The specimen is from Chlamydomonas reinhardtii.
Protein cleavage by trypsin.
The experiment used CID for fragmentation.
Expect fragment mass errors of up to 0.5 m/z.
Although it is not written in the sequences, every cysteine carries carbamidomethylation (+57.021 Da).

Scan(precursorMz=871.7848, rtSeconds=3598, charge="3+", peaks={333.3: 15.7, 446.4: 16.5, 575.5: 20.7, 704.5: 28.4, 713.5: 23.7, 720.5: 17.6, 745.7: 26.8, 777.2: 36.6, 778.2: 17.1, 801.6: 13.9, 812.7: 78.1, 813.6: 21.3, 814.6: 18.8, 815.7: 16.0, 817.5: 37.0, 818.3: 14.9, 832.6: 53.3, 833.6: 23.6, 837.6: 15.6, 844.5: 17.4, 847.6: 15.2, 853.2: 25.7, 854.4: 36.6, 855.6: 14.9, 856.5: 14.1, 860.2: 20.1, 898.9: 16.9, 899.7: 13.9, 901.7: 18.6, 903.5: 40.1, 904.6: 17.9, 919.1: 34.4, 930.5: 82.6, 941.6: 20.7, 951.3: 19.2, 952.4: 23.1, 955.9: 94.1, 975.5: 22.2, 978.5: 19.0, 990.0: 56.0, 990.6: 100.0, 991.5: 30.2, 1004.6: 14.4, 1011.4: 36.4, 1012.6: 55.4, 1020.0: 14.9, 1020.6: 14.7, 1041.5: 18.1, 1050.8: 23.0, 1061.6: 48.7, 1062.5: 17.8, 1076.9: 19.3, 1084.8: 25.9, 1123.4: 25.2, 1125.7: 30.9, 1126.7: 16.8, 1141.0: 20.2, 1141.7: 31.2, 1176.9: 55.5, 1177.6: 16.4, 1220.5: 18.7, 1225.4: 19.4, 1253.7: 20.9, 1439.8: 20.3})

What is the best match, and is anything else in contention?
{"VAELTAQVEALQGELASAQEELASR": 0.99}

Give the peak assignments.
333.3 -> y3 | 446.4 -> y4 | 575.5 -> y5 | 704.5 -> y6 | 713.5 -> b7 | 720.5 -> b14++ | 777.2 -> b15++ | 801.6 -> y15++ | 812.7 -> b16++ | 832.6 -> y7 | 833.6 -> y7 isotope | 901.7 -> y17++ | 903.5 -> y8 | 904.6 -> y8 isotope | 941.6 -> b9 | 951.3 -> y18++ | 955.9 -> b19++ | 990.6 -> y9 | 991.5 -> y9 isotope | 1012.6 -> b10 | 1020.0 -> b20++ | 1050.8 -> y20++ | 1061.6 -> y10 | 1062.5 -> y10 isotope | 1084.8 -> b21++ | 1125.7 -> b11 | 1126.7 -> b11 isotope | 1176.9 -> b23++ | 1220.5 -> b24++ | 1253.7 -> b12 | 1439.8 -> b14

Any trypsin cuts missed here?
Zero.

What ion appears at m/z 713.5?
The signal at m/z 713.5 is annotated b7: the first 7 residues (VAELTAQ), charge 1+.

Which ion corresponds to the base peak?
That peak, m/z 990.6, is y9: the last 9 residues (SAQEELASR), charge 1+.

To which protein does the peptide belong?
Uncharacterized protein (CHLRE_07g336750v5, A0A2K3DKA0), residues 2316 to 2340.